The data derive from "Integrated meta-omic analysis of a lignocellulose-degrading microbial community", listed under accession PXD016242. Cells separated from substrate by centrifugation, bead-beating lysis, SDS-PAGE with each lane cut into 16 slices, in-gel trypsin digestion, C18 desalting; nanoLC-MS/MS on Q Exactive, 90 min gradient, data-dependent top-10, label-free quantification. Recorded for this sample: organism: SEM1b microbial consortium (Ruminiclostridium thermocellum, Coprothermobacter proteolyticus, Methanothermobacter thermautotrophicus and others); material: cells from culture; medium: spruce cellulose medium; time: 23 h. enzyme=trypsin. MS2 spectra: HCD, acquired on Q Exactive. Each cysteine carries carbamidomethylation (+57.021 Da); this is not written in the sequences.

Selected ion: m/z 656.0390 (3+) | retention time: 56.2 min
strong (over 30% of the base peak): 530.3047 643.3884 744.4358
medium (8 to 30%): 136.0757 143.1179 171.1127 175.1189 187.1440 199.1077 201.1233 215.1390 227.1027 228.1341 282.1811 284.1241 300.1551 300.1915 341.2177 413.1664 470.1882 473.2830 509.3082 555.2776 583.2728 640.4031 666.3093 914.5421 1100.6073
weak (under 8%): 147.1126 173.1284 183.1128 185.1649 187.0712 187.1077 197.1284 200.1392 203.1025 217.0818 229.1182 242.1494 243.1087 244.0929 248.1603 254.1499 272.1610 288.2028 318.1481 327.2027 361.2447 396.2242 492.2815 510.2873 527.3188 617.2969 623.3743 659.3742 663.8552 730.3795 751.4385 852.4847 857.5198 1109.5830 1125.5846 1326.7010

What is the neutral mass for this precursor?
In daltons, 1965.095, from (m/z − 1.00728) × 3.

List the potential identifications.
{"LSVLNLPEGEGITLGNALR": "99%"}

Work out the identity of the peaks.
[(175.12, "y1"), (288.20, "y2"), (473.28, "y4"), (530.30, "y5"), (643.39, "y6"), (744.44, "y7"), (857.52, "y8"), (914.54, "y9"), (1100.61, "y11"), (1326.70, "y13"), (663.86, "y13^2"), (201.12, "b2"), (300.19, "b3"), (527.32, "b5"), (640.40, "b6"), (1109.58, "b11"), (183.11, "b2-18"), (282.18, "b3-18"), (509.31, "b5-18"), (510.29, "b5-17"), (623.37, "b6-17"), (173.13, "a2"), (143.12, "GI-28 internal"), (171.11, "GI internal"), (187.07, "EG internal"), (187.11, "SV internal"), (187.14, "IT-28 internal"), (197.13, "IT-18 internal"), (199.11, "PE-28 internal"), (200.14, "LN-28 internal"), (215.14, "IT internal"), (227.10, "PE internal"), (228.13, "LN internal"), (243.11, "GNA internal"), (244.09, "GEG internal"), (254.15, "GIT-18 internal"), (272.16, "GIT internal"), (284.12, "PEG internal"), (300.16, "EGI internal"), (327.20, "VLN internal"), (341.22, "LNL internal"), (413.17, "PEGE internal"), (470.19, "PEGEG internal"), (583.27, "PEGEGI internal")]

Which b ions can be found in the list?
b2, b3, b5, b6 and b11.

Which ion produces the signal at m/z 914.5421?
The peak at m/z 914.5421 is the ion y9, which here means the last 9 residues (GITLGNALR), charge 1+.

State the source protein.
DNA-directed RNA polymerase subunit alpha (COPRO5265_0985, B5Y960, Coprothermobacter proteolyticus), residues 27 to 45.